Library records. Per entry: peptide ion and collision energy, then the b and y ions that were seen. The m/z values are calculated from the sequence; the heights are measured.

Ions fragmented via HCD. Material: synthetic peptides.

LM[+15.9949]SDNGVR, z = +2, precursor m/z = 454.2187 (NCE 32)
175.12[131] <y1>
223.13[4] <y4^2>
261.13[163] <b2>
274.19[20] <y2>
324.16[8] <y6^2>
331.21[47] <y3>
348.16[24] <b3>
397.68[101] <y7^2>
445.25[283] <y4>
463.19[13] <b4>
560.28[104] <y5>
577.23[5] <b5>
634.25[2] <b6>
647.31[999] <y6>
794.35[239] <y7>

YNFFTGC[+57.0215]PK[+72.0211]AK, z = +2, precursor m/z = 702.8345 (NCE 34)
147.11[184] <y1>
218.15[92] <y2>
278.11[999] <b2>
418.27[62] <y3>
425.18[173] <b3>
515.32[966] <y4>
572.25[13] <b4>
629.78[13] <b10^2>
732.37[103] <y6>

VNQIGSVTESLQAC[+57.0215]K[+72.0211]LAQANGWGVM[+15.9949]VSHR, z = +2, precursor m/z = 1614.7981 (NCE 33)
175.12[756] <y1>
214.12[282] <b2>
342.18[999] <b3>
399.21[757] <y3>
801.40[461] <y7>
1158.55[556] <y10>
1229.58[337] <y11>
1428.68[335] <y13>

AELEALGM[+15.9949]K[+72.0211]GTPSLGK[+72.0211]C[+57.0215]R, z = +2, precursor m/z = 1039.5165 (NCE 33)
175.12[999] <y1>
201.09[653] <b2>
314.17[808] <b3>
443.21[294] <b4>
514.25[496] <b5>
592.29[170] <y4>
627.33[197] <b6>
872.45[213] <b16^2>
1004.00[573] <y17^2>
1047.53[526] <y9>
1451.70[270] <y12>

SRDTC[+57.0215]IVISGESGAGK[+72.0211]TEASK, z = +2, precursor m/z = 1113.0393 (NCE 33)
234.14[370] <y2>
305.18[668] <y3>
359.17[364] <b3>
434.22[294] <y4>
535.27[649] <y5>
792.41[563] <y7>
1089.54[999] <b10>
1280.60[501] <y13>
1393.68[735] <y14>
1490.69[687] <b15>
1492.75[355] <y15>

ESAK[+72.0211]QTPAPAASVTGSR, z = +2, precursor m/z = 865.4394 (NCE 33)
175.12[108] <y1>
319.17[33] <y3>
420.22[35] <y4>
423.23[27] <y9^2>
488.24[24] <b4>
519.29[26] <y5>
606.32[32] <y6>
677.36[29] <y7>
717.34[43] <b6>
845.45[303] <y9>
916.48[63] <y10>
1013.54[999] <y11>
1114.59[236] <y12>
1242.64[175] <y13>

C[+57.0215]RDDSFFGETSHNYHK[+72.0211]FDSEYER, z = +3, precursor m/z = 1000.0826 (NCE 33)
175.12[733] <y1>
467.22[245] <y3>
641.79[232] <y9^2>
683.30[999] <y5>
723.32[57] <y10^2>
780.34[121] <y11^2>
798.33[335] <y6>
848.87[148] <y12^2>
892.39[126] <y13^2>
945.39[904] <y7>
985.38[347] <b8>
1007.43[69] <y15^2>
1035.94[114] <y16^2>
1109.48[87] <y17^2>
1145.51[851] <y8>
1226.53[106] <y19^2>
1282.57[703] <y9>
1284.04[67] <y20^2>
1445.63[335] <y10>
1559.68[300] <y11>
1696.73[79] <y12>